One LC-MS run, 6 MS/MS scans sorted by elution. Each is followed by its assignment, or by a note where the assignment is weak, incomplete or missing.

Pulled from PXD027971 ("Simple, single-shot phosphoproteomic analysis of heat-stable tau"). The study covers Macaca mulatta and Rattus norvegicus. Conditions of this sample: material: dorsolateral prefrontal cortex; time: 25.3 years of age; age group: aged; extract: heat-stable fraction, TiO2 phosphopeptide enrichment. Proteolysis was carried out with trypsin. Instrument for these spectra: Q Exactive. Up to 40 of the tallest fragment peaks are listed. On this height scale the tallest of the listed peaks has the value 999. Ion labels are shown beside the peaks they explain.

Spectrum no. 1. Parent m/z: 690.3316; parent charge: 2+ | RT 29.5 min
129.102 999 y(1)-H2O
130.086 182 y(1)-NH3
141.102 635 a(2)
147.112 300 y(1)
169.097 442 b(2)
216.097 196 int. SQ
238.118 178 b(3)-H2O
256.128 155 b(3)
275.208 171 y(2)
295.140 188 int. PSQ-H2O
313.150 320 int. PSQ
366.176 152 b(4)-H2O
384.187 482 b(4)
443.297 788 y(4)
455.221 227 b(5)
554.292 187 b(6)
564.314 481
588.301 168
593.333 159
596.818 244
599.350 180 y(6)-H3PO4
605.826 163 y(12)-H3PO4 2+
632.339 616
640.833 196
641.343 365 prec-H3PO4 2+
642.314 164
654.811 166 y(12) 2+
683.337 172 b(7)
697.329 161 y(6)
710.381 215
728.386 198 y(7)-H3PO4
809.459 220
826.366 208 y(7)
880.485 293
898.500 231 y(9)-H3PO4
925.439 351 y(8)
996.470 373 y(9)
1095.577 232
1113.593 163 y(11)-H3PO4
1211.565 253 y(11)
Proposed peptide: APSQAVESS[Phospho]PAKK (90%) / APSQAVES[Phospho]SPAKK (10%)
PTMs: phosphorylation on S9 | Formula: C55H95N16O23P | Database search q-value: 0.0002

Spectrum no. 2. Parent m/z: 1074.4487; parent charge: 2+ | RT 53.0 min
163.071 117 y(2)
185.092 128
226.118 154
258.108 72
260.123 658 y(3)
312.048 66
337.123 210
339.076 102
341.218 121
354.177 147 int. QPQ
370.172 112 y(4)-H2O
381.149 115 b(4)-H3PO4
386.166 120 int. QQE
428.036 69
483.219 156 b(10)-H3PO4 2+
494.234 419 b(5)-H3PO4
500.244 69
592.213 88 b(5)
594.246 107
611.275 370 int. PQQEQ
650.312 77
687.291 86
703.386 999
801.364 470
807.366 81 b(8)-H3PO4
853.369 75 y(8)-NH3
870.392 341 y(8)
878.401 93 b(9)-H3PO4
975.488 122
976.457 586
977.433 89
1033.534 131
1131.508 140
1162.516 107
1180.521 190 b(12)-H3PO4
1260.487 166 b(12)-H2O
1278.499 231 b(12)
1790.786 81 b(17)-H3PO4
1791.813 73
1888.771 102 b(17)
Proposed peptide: SSHS[Phospho]LPSEASSQPQQEQPSG (40%) / S[Phospho]SHSLPSEASSQPQQEQPSG (30%) / SS[Phospho]HSLPSEASSQPQQEQPSG (20%)

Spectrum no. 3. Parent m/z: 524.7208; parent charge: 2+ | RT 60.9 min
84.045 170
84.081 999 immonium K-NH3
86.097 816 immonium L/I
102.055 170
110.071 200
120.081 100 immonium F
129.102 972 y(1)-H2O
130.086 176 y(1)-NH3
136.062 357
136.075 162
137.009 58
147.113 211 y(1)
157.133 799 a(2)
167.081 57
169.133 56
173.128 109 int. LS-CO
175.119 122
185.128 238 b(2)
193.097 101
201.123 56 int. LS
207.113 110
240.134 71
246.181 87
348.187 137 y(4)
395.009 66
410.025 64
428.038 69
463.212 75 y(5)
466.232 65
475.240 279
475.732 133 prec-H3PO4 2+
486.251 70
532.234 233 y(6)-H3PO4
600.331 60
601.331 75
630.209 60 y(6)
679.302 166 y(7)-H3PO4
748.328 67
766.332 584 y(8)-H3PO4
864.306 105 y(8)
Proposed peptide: ALSFS[Phospho]DGGSK (99%)
PTMs: phosphorylation on S5 | Formula: C41H66N11O19P | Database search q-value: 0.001

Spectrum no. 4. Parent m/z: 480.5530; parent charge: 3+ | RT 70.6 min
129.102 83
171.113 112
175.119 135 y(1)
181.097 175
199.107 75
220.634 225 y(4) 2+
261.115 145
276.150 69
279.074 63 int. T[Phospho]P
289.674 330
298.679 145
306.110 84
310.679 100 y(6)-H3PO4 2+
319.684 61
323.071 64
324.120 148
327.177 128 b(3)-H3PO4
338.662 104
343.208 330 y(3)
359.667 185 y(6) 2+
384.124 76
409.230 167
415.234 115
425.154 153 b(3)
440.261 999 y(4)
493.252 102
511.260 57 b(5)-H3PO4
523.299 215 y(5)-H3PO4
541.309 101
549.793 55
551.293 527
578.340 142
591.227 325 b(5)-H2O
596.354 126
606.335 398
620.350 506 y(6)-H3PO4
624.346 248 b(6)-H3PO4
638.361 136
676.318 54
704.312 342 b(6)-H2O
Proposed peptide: SRT[Phospho]PSLPT[Phospho]PPAR (50%) / S[Phospho]RTPSLPT[Phospho]PPAR (35%) / SRT[Phospho]PS[Phospho]LPTPPAR (5%) / S[Phospho]RTPS[Phospho]LPTPPAR (5%)

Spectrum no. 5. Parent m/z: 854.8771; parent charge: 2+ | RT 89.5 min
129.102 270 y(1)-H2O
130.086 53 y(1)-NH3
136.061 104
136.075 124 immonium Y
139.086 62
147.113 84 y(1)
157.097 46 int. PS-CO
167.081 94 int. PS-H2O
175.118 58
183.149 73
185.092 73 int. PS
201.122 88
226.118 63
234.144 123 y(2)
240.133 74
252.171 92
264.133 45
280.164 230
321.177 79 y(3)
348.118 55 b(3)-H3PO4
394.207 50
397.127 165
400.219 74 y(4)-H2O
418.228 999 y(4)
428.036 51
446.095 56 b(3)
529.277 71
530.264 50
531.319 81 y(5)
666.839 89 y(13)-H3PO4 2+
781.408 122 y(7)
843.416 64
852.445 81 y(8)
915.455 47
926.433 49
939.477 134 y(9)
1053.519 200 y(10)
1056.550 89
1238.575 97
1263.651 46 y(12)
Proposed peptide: YDS[Phospho]PINSASYIPSSK (99%)
PTMs: phosphorylation on S3 | Formula: C72H110N17O29P | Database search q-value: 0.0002

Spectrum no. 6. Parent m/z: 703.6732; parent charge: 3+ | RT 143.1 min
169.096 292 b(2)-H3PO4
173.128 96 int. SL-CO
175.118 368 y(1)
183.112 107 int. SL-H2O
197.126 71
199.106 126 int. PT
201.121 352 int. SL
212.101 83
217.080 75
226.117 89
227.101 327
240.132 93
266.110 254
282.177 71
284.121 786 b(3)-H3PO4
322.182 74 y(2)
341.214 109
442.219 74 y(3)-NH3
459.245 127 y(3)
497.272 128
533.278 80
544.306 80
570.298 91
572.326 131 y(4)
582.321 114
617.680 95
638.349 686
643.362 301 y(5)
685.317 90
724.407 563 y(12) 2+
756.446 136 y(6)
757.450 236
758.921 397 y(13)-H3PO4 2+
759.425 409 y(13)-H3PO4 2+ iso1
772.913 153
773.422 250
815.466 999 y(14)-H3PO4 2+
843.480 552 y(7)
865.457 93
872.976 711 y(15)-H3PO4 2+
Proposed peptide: S[Phospho]VDIS[Phospho]PTRLHSLALHFR (99%)
PTMs: phosphorylation on S1 and phosphorylation on S5 | Formula: C87H143N27O30P2 | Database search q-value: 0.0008